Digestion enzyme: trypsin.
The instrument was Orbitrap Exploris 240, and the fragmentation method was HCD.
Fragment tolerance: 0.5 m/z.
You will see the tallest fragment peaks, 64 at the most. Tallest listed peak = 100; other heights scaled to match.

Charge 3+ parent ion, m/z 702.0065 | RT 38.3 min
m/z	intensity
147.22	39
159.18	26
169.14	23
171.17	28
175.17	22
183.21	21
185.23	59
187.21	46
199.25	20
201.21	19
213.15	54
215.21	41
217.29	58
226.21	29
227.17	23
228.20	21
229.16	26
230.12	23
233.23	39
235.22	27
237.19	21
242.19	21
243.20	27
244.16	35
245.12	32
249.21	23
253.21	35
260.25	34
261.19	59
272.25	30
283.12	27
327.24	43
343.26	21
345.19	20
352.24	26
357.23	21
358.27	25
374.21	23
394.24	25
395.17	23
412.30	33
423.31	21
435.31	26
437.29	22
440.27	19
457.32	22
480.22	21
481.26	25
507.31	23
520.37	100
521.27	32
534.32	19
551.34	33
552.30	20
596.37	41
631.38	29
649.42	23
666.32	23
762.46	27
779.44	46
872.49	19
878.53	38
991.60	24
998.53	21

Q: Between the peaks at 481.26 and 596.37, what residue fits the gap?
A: Observed difference: 115.11. Matching residue: aspartate (D). Residue mass: 115.03.

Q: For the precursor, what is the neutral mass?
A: 2102.998 Da, calculated as (m/z − 1.00728) × 3.

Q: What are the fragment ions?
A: 147.22 is y1 +K; 260.25 is y2 +I; 423.31 is y3 +Y; 520.37 is y4 +P; 649.42 is y5 +E; 762.46 is y6 +L; 991.60 is y8 +DN; 481.26 is b4; 596.37 is b5 +D; 872.49 is b7 +FE; 242.19 is y2-H2O; 243.20 is y2-NH3; 631.38 is y5-H2O; 998.53 is b9-H2O; 217.29 is a2; 521.27 is y4 13C

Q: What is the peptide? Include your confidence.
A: MIVHDFEGSPDNLEPYIK [99%]

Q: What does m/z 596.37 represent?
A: That's b5 at m/z 596.37, in other words the first 5 residues (MIVHD), charge 1+.

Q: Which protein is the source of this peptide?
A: T-complex protein 1 subunit epsilon (409825, A0A7M7R401), residues 151 to 168.

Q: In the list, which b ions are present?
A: b4, b5 and b7.

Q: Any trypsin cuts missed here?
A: Missed sites: 0.